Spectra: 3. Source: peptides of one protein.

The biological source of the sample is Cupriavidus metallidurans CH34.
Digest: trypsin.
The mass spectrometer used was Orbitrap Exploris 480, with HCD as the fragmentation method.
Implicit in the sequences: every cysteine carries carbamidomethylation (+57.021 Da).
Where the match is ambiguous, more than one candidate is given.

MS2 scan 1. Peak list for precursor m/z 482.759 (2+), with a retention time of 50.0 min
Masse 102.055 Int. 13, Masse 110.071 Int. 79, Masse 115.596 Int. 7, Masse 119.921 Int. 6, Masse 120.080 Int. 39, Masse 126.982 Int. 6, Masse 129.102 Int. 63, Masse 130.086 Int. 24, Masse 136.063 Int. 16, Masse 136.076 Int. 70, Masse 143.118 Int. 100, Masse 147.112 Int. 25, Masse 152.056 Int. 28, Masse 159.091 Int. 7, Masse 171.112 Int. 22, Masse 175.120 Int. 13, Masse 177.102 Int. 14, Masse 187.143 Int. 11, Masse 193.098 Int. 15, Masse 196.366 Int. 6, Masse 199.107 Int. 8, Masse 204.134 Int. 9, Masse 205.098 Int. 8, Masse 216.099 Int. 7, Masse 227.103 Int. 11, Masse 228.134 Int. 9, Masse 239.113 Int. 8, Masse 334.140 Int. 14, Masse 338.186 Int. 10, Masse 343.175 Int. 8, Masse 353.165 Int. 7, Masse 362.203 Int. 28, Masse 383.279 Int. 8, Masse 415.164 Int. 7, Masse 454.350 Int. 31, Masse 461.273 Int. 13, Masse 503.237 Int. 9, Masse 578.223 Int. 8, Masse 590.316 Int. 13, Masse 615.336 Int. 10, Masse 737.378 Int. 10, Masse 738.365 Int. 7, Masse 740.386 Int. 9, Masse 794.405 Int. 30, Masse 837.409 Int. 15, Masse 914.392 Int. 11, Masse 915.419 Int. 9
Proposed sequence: GLGFEVSQK
Match probability: 0.99
Peak assignments: 102.06 (immonium E), 120.08 (immonium F), 129.10 (y1-H2O), 130.09 (y1-NH3), 143.12 (a2), 147.11 (y1), 171.11 (b2), 228.13 (b3), 334.14 (internal GFE), 362.20 (y3), 461.27 (y4), 590.32 (y5), 737.38 (y6), 794.41 (y7)

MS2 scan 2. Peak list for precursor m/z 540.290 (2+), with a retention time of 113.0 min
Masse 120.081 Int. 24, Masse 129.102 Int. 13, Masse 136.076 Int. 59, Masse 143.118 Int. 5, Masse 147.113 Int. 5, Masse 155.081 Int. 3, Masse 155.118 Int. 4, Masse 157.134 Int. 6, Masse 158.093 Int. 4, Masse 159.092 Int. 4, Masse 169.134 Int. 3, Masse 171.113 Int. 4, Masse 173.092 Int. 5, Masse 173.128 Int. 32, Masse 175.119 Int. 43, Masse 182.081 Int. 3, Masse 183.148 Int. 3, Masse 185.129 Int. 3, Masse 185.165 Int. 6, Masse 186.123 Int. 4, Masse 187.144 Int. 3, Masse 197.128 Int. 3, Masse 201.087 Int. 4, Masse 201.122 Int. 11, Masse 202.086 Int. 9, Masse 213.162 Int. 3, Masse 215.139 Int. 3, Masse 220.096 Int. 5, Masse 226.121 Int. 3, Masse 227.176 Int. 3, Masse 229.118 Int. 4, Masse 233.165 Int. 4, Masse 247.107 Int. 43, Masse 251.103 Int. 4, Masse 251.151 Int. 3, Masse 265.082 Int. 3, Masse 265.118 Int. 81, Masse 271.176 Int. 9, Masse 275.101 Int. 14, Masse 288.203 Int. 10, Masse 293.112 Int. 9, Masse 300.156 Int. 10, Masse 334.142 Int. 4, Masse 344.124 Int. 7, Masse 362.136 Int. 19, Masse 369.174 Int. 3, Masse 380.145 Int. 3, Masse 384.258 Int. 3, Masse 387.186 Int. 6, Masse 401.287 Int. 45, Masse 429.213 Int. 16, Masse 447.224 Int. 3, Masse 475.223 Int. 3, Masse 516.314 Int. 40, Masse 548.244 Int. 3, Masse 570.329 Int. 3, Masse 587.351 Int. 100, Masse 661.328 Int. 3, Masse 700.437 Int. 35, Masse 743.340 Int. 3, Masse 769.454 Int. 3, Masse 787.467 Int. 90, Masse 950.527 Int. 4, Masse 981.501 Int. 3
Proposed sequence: EYSLADLLR
Match probability: 0.99
Peak assignments: 136.08 (immonium Y), 157.13 (internal LA-CO), 158.09 (y1-NH3), 173.13 (internal SL-CO), 175.12 (y1), 185.13 (internal LA), 201.12 (internal SL), 227.18 (internal LL), 229.12 (internal DL), 251.10 (internal YS), 265.12 (a2), 271.18 (y2-NH3), 275.10 (b2-H2O), 288.20 (y2), 293.11 (b2), 300.16 (internal LAD), 362.14 (b3-H2O), 380.15 (b3), 384.26 (y3-NH3), 387.19 (internal SLAD), 401.29 (y3), 475.22 (b4-H2O), 516.31 (y4), 570.33 (y5-NH3), 587.35 (y5), 700.44 (y6), 769.45 (y7-H2O), 787.47 (y7), 950.53 (y8)

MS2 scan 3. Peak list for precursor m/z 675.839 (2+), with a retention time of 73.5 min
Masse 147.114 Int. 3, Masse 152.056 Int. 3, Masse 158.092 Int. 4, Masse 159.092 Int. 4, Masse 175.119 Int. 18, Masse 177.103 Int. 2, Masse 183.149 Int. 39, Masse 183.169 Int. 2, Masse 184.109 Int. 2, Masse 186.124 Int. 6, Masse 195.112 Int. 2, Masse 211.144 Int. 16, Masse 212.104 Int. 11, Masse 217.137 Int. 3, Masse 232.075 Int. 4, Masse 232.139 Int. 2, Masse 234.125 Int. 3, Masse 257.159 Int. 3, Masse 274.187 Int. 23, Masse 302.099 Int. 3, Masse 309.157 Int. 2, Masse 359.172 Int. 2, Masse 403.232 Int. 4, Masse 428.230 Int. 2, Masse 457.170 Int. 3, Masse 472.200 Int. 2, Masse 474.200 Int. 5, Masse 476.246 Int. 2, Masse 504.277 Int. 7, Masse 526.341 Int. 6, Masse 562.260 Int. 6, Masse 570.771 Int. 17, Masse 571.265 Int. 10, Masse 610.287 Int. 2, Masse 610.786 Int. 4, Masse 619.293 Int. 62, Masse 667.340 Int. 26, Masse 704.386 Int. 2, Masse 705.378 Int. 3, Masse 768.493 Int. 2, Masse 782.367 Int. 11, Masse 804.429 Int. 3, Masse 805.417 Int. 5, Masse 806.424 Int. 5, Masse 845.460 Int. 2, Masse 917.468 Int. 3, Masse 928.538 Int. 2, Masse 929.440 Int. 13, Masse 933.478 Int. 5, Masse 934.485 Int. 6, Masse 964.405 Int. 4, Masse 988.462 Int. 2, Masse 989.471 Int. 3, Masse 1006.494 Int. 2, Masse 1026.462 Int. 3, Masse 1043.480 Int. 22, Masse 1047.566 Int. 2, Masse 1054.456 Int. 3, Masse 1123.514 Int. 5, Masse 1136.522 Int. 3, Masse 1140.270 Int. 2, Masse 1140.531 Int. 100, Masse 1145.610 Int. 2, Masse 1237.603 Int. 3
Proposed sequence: LPPNFDYTEVR
Match probability: 0.99
Peak assignments: 158.09 (y1-NH3), 175.12 (y1), 183.15 (a2), 184.11 (internal PN-CO), 195.11 (internal PP), 211.14 (b2), 212.10 (internal PN), 257.16 (y2-NH3), 274.19 (y2), 309.16 (internal PPN), 359.17 (internal PNF), 403.23 (y3), 474.20 (internal PNFD), 504.28 (y4), 562.26 (y9-NH3^2), 570.77 (y9^2), 610.29 (y10-H2O^2), 610.79 (y10-NH3^2), 619.29 (y10^2), 667.34 (y5), 782.37 (y6), 929.44 (y7), 1026.46 (y8-NH3), 1043.48 (y8), 1123.51 (y9-NH3), 1140.53 (y9)

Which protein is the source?
tRNA uridine 5-carboxymethylaminomethyl modification enzyme MnmG (mnmG, Q1LHJ8).

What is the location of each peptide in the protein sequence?
EYSLADLLR (507-515), LPPNFDYTEVR (580-590), GLGFEVSQK (591-599).

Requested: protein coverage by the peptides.
The peptides include 29 of the 654 residues of the protein (4%).